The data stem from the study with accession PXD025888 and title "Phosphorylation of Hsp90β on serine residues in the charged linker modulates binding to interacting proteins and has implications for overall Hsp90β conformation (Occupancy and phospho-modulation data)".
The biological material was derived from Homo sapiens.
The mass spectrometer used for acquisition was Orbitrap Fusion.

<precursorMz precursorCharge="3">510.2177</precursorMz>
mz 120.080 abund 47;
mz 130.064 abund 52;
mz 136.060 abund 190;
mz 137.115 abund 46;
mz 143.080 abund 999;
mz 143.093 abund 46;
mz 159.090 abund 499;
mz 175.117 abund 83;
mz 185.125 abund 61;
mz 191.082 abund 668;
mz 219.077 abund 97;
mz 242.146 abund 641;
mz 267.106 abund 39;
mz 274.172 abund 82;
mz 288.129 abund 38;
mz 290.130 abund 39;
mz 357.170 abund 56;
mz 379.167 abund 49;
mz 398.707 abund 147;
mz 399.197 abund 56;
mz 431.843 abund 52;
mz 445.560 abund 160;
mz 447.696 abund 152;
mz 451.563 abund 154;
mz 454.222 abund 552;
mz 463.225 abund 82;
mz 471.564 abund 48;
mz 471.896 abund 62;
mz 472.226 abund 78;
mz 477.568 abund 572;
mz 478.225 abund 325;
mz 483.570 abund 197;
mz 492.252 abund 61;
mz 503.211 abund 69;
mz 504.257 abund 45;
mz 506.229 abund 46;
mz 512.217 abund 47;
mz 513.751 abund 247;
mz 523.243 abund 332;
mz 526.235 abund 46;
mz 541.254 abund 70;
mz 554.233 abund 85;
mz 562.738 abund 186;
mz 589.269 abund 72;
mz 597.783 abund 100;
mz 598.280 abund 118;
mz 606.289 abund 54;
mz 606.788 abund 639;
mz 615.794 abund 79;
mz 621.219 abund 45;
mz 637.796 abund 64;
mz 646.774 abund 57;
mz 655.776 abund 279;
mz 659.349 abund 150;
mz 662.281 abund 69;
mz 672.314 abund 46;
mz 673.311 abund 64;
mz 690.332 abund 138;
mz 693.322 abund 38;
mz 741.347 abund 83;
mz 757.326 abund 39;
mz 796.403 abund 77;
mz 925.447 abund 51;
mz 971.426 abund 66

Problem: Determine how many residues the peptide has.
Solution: 12 amino acid residues.

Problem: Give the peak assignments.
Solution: y1 at 185.125, y2 at 242.146, y3 at 357.170, y4 at 454.222, y5 at 621.219, y6 at 757.326, y6^2 at 379.167, y7^2 at 447.696, y8^2 at 512.217, y9^2 at 562.738, y10^2 at 655.776, b2 at 219.077, y5-H3PO4 at 523.243, y6-H3PO4 at 659.349, y7-H3PO4 at 796.403, y7-H3PO4^2 at 398.707, y8-H3PO4 at 925.447, y8-H3PO4^2 at 463.225, y8-H2O^2 at 503.211, y9-H3PO4^2 at 513.751, y10-H3PO4^2 at 606.788, y10-H2O^2 at 646.774, y11-H3PO4^2 at 672.314, a2 at 191.082, internal EH at 267.106, internal HK[Label:13C(6)15N(2)] at 274.172, internal WT at 288.129, internal TEHK[Label:13C(6)15N(2)] at 504.257, internal WTEH at 554.233, imm. W at 159.090

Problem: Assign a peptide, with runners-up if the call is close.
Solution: SMWTEHK[Label:13C(6)15N(2)]S[Phospho]PDGR[Label:13C(6)15N(4)], probability 99%

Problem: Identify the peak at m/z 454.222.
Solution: Identity of m/z 454.222: y4 - the last 4 residues (PDGR), charge 1+.